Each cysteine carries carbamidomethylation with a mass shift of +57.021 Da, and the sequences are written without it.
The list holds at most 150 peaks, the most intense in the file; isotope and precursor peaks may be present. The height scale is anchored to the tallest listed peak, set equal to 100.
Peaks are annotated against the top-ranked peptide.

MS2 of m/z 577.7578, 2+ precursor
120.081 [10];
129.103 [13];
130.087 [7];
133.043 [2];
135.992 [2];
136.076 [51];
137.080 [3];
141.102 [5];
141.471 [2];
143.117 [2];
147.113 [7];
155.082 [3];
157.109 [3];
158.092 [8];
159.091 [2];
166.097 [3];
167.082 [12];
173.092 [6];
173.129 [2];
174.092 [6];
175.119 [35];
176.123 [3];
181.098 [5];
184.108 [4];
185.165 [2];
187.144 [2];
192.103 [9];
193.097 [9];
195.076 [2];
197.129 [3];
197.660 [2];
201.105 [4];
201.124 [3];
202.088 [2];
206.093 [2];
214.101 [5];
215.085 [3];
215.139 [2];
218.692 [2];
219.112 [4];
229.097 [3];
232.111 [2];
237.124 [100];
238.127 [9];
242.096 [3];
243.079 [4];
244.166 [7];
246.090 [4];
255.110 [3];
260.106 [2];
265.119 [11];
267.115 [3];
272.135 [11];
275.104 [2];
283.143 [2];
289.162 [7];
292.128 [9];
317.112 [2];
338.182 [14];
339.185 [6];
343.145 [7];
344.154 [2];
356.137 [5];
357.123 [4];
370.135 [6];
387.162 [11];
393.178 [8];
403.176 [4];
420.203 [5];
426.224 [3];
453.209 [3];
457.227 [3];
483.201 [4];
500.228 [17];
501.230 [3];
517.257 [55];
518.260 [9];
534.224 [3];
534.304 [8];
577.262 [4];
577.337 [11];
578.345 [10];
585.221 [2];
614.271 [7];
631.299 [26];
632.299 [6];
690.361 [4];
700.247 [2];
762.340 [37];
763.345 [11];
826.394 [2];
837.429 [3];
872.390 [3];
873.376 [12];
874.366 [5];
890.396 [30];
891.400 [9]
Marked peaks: y1 +R at 175.119, y2 +N at 289.162, y3 +M at 420.203, y4 +P at 517.257, y5 +N at 631.299, y6 +M at 762.340, y7 +Q at 890.396, b2 +TY at 265.119, b3 +Q at 393.178, y1-H2O at 157.109, y1-NH3 at 158.092, y2-NH3 at 272.135, y3-NH3 at 403.176, y4-NH3 at 500.228, y5-NH3 at 614.271, y7-NH3 at 873.376, a2 at 237.124, int(QM-CO) at 232.111, int(MN) at 246.090, int(QM) at 260.106, int(YQ) at 292.128, int(MNP) at 343.145, immonium Y at 136.076, immonium Y isotope at 137.080, y1 isotope at 176.123, a2 isotope at 238.127, y4-NH3 isotope at 501.230, y4 isotope at 518.260, y5 isotope at 632.299, y6 isotope at 763.345, y7 isotope at 891.400
Peptide matches:
  TYQMNPMNR - 0.99
PTMs: none
Formula: C47H75N15O15S2
Calculated mass: 1153.5008 Da
Precursor mass error: +0.2 ppm
Intensity explained: 63%
Backbone bonds with an ion: 7 of 8
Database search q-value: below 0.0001
Source protein: Delta-aminolevulinic acid dehydratase (hemB, B4EX90)
Protein's organism: Proteus mirabilis
Observed mass: 1153.501 Da
Order not shown by the fragments: T1-Y2

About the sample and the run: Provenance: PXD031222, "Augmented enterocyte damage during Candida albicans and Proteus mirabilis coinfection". Species listed for the study: Candida albicans and Proteus mirabilis HI4320. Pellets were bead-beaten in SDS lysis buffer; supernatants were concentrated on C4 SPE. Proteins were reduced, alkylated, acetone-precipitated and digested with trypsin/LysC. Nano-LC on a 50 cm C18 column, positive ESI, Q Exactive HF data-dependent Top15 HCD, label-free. Protein cleavage by trypsin. Which instrument? Q Exactive HF.